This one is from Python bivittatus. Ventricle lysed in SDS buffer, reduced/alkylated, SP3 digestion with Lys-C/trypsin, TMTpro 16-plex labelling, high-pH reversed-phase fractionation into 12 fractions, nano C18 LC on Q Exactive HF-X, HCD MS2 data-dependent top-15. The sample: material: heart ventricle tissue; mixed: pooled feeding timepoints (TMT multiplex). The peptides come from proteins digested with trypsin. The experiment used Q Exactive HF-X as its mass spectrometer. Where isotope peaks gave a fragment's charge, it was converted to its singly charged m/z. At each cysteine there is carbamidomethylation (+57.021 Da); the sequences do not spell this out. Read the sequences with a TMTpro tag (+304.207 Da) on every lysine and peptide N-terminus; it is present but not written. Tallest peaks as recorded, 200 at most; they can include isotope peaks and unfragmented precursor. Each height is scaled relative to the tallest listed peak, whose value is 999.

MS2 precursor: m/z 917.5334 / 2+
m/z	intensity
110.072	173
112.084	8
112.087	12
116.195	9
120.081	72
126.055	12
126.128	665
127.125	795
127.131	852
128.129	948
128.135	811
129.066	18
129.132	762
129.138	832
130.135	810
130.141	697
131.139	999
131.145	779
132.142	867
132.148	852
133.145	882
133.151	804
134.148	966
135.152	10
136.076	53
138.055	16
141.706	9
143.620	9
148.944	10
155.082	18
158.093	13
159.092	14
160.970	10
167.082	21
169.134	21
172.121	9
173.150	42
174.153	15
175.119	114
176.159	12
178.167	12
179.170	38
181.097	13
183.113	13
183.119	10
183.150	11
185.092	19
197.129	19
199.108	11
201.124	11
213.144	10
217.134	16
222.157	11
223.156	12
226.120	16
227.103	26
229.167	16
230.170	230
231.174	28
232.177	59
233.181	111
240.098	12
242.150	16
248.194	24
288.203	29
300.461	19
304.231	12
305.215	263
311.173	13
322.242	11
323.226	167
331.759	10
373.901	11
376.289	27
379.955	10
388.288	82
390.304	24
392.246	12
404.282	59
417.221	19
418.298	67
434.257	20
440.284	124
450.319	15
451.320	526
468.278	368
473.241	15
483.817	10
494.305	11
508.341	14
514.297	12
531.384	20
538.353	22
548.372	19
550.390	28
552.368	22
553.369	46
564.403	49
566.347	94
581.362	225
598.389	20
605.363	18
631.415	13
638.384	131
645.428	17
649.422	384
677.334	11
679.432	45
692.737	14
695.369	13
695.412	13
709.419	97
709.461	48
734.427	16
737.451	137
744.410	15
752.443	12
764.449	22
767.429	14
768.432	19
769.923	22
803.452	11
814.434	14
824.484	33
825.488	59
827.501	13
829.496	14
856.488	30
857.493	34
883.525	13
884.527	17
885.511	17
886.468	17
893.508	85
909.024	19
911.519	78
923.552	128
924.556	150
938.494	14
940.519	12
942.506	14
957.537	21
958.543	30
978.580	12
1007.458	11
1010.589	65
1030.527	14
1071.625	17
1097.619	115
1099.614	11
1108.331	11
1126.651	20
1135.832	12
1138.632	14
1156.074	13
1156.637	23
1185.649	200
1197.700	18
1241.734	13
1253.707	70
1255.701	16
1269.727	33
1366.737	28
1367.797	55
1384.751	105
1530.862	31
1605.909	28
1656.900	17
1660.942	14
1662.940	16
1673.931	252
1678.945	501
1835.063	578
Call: YLGVSSPFLDK
Probability correct: 99%
Formula: C74[13C]14H138N14[15N]4O23
Monoisotopic mass: 1833.0533 Da
Error: -0.6 ppm
Neutral mass: 1833.052 Da
Peak assignments: y1 at 451.320 | y2 at 566.347 | y3 at 679.432 | y5 at 923.552 | y6 at 1010.589 | y7 at 1097.619 | y9 at 1253.707 | b1 at 468.278 | b2 at 581.362 | b3 at 638.384 | b4 at 737.451 | b5 at 824.484 | b6 at 911.519 | b6-H2O at 893.508 | a1 at 440.284 | a2 at 553.369 | a4 at 709.461 | a6 at 883.525 | prec-NH3^2+ at 909.024 | internal PFLD at 473.241 | imm(F) at 120.081 | imm(Y) at 136.076 | whole tag at 305.215 | tag reporter at 126.128 | tag reporter at 127.125 | tag reporter at 127.131 | tag reporter at 128.129 | tag reporter at 128.135 | tag reporter at 129.132 | tag reporter at 129.138 | tag reporter at 130.135 | tag reporter at 130.141 | tag reporter at 131.139 | tag reporter at 131.145 | tag reporter at 132.142 | tag reporter at 132.148 | tag reporter at 133.145 | tag reporter at 133.151 | tag reporter at 134.148 | tag reporter at 135.152 | y5 isotope at 924.556